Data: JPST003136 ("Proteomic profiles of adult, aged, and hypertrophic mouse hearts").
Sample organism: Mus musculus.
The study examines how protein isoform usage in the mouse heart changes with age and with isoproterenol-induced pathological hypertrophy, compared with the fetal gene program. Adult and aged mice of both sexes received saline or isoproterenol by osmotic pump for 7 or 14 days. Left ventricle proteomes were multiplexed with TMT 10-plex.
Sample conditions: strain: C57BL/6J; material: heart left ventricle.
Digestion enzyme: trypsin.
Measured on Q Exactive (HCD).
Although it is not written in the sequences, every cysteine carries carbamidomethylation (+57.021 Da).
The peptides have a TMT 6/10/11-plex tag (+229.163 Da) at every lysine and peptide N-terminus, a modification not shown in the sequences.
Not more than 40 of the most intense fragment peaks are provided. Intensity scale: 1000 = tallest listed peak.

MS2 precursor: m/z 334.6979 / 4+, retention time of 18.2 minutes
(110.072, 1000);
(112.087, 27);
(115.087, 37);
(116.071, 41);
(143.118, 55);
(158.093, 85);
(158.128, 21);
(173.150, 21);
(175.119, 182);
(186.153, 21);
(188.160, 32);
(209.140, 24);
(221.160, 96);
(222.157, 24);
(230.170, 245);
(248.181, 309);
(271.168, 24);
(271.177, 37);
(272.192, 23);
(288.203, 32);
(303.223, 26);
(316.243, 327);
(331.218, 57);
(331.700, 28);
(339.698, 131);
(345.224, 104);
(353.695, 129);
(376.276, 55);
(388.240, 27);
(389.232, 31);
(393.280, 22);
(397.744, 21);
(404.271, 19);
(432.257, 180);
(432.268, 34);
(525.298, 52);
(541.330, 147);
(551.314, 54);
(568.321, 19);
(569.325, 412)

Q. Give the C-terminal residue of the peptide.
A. Residue: arginine (R).

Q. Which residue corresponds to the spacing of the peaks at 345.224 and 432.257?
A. The peaks are 87.033 apart, matching serine (S) with residue mass 87.032.

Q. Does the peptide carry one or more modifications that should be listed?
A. Negative.

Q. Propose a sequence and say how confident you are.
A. TTHHVVSGLR
Probability: 0.99
Next best: nothing close

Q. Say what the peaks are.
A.
mz,ion
110.072,imm H
569.325,b3
230.170,tag ion
175.119,y1
432.257,y4
541.330,a3
353.695,b4²⁺
345.224,y3
158.093,y1-NH3
331.218,b1
551.314,b3-H2O
271.177,y2-NH3
432.268,b2
288.203,y2
112.087,imm R-NH3
303.223,a1
404.271,a2

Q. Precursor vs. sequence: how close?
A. The mass error is +0.2 ppm, as the calculated m/z is 334.6978.